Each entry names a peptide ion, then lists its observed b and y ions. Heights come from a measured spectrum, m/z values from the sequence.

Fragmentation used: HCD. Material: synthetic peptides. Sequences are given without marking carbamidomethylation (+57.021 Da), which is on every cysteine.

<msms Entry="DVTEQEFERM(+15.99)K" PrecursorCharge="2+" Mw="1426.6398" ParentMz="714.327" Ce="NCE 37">
<mz>147.113 215.103 294.148 316.150 445.193 450.249 492.234 556.756 579.292 607.280 702.294 726.360 855.403 983.461 1112.504 1134.506 1213.552</mz>
<height>83 999 55 389 55 222 83 83 166 166 55 389 361 305 166 55 166</height>
<annotation>"y1" "b2" "y2" "b3" "b4" "y3" "y7 2+" "y8 2+" "y4" "y9 2+" "b6" "y5" "y6" "y7" "y8" "b9" "y9"</annotation>
</msms>

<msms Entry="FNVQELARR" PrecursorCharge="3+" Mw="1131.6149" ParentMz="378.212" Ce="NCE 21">
<mz>175.119 258.174 262.119 322.696 361.187 386.725 436.259 493.281</mz>
<height>20 20 170 90 30 300 999 969</height>
<annotation>"y1" "y4 2+" "b2" "y5 2+" "b3" "y6 2+" "y7 2+" "y8 2+"</annotation>
</msms>

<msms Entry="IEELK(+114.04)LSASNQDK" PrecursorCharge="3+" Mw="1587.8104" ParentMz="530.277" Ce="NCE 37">
<mz>147.113 243.134 262.140 372.177 390.198 485.261 504.241 552.786 591.273 609.328 662.310 727.398 749.342 862.427 1104.564</mz>
<height>160 460 160 350 180 180 170 50 450 20 440 50 999 559 70</height>
<annotation>"y1" "b2" "y2" "b3" "y3" "b4" "y4" "y9 2+" "y5" "y10 2+" "y6" "b5" "y7" "y8" "y9"</annotation>
</msms>

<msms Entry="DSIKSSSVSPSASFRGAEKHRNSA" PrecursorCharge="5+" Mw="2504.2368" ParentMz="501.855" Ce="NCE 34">
<mz>177.087 203.066 292.649 316.150 356.696 446.225 447.231 453.901 477.580 506.590 531.277 538.267 538.941 563.297 567.952 584.290 618.309 636.831 680.347 705.341 712.385 715.866 759.382 768.400 804.410 807.908 851.424</mz>
<height>20 80 130 20 70 70 60 30 70 350 40 10 999 20 220 100 40 40 200 160 40 300 739 10 40 90 30</height>
<annotation>"y2" "b2" "y5 2+" "b3" "y6 2+" "b9 2+" "y4" "y12 3+" "y13 3+" "y14 3+" "b5" "b11 2+" "y15 3+" "y10 2+" "y16 3+" "y5" "b6" "y11 2+" "y12 2+" "b7" "y6" "y13 2+" "y14 2+" "y22 3+" "b8" "y15 2+" "y16 2+"</annotation>
</msms>

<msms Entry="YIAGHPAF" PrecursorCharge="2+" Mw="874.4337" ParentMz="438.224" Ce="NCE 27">
<mz>166.086 237.123 277.155 334.176 356.692 471.235 528.257 542.272 599.294 710.362 712.378</mz>
<height>40 10 170 260 20 60 60 30 999 10 160</height>
<annotation>"y1" "y2" "b2" "y3" "y7 2+" "y4" "y5" "b5" "y6" "b7" "y7"</annotation>
</msms>

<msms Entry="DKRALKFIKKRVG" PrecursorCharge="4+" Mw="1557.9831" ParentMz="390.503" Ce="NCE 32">
<mz>200.619 230.156 234.166 236.137 244.129 287.176 292.679 294.203 331.209 350.745 356.727 367.569 387.261 400.230 410.268 424.279 430.261 439.294 459.304 462.302 471.267 481.993 486.803 488.327 544.869 580.387 584.352 587.399 700.483 712.446 847.551 859.515</mz>
<height>40 60 20 20 10 20 20 120 250 100 150 110 30 40 30 270 230 240 999 30 40 190 100 190 20 50 60 430 80 60 40 40</height>
<annotation>"b3 2+" "y4 2+" "y6 3+" "b4 2+" "b2" "b7 3+" "b5 2+" "y5 2+" "y3" "y6 2+" "b6 2+" "b9 3+" "y10 3+" "b3" "b10 3+" "y7 2+" "b7 2+" "y11 3+" "y4" "b11 3+" "b4" "y12 3+" "b8 2+" "y8 2+" "y9 2+" "y10 2+" "b5" "y5" "y6" "b6" "y7" "b7"</annotation>
</msms>

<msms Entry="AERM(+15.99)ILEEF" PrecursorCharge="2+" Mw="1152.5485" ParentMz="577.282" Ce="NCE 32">
<mz>166.086 201.087 252.615 295.129 309.157 357.188 365.699 424.171 430.221 504.223 617.308 730.392 859.434 953.476 988.477</mz>
<height>999 30 20 60 90 60 60 10 50 130 450 440 480 10 210</height>
<annotation>"y1" "b2" "b4 2+" "y2" "b5 2+" "b3" "b6 2+" "y3" "b7 2+" "b4" "b5" "b6" "b7" "y7" "b8"</annotation>
</msms>

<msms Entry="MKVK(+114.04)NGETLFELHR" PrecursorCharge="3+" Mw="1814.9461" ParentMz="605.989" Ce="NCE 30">
<mz>156.593 175.119 213.135 260.143 277.656 312.178 351.190 359.211 407.732 425.262 451.232 458.256 501.755 522.777 551.288 554.305 558.297 601.349 608.309 631.832 696.353 701.373 715.392 729.378 772.413 778.913 814.457 842.960 901.456 915.505 1002.504 1044.547 1101.569 1115.588 1215.612</mz>
<height>10 140 10 90 20 130 190 60 80 250 40 70 100 10 20 470 50 60 30 20 20 999 40 80 30 120 250 60 100 220 130 20 40 70 40</height>
<annotation>"y2 2+" "y1" "y3 2+" "b2" "y4 2+" "y2" "y5 2+" "b3" "y6 2+" "y3" "b7 2+" "y7 2+" "b8 2+" "y8 2+" "y9 2+" "y4" "b9 2+" "b4" "y10 2+" "b10 2+" "b11 2+" "y5" "b5" "y11 2+" "b6" "y12 2+" "y6" "y13 2+" "b7" "y7" "b8" "y8" "y9" "b9" "y10"</annotation>
</msms>

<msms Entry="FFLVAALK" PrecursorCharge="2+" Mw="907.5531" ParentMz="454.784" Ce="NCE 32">
<mz>147.113 260.197 295.144 331.234 402.271 408.228 501.340 614.424 761.492</mz>
<height>320 310 649 190 579 160 569 999 380</height>
<annotation>"y1" "y2" "b2" "y3" "y4" "b3" "y5" "y6" "y7"</annotation>
</msms>

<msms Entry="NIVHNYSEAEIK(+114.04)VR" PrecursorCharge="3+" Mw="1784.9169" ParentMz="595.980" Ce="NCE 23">
<mz>175.119 228.134 258.666 274.187 315.208 327.203 371.188 379.730 414.704 415.248 464.262 479.225 514.743 516.325 523.285 578.305 579.265 604.817 629.409 635.807 661.839 730.368 741.368 756.876 758.452 779.902 806.410 828.400 829.489 836.444 957.442 1028.480 1045.564 1157.522 1270.606 1322.670</mz>
<height>140 240 40 330 300 60 40 120 90 290 40 300 330 999 50 60 390 10 879 60 30 250 150 100 569 649 40 150 350 50 330 230 40 320 50 20</height>
<annotation>"y1" "b2" "y3 2+" "y2" "y4 2+" "b3" "b6 2+" "y5 2+" "b7 2+" "y6 2+" "b4" "b8 2+" "b9 2+" "y3" "y8 2+" "b5" "b10 2+" "y9 2+" "y4" "b11 2+" "y10 2+" "y11 2+" "b6" "b12 2+" "y5" "y12 2+" "b13 2+" "b7" "y6" "y13 2+" "b8" "b9" "y8" "b10" "b11" "y10"</annotation>
</msms>

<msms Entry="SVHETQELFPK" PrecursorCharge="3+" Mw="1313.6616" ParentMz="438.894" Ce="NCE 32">
<mz>147.113 187.108 196.121 244.166 277.632 324.167 341.661 391.234 453.209 504.318 554.257 633.361 682.315 811.358</mz>
<height>150 30 20 999 30 160 20 290 160 150 130 150 70 90</height>
<annotation>"y1" "b2" "y3 2+" "y2" "b5 2+" "b3" "b6 2+" "y3" "b4" "y4" "b5" "y5" "b6" "b7"</annotation>
</msms>

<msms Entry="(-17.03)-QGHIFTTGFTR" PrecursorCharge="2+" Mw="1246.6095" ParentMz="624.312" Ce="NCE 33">
<mz>175.119 276.167 306.120 419.204 423.235 480.257 540.285 566.272 581.304 667.320 682.352 829.420 942.504</mz>
<height>60 30 999 350 10 90 40 100 170 20 450 959 250</height>
<annotation>"y1" "y2" "b3" "b4" "y3" "y4" "y9 2+" "b5" "y5" "b6" "y6" "y7" "y8"</annotation>
</msms>

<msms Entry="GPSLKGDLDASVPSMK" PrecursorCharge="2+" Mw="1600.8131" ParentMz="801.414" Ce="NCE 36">
<mz>147.113 155.081 242.114 278.153 355.198 365.185 462.238 561.307 624.319 655.341 719.376 768.425 883.452 1041.521 1119.535 1140.589 1247.630</mz>
<height>200 130 380 200 30 190 999 40 30 30 70 90 80 40 120 80 40</height>
<annotation>"y1" "b2" "b3" "y2" "b4" "y3" "y4" "y5" "y12 2+" "b7" "y7" "b8" "b9" "b11" "y11" "b12" "y12"</annotation>
</msms>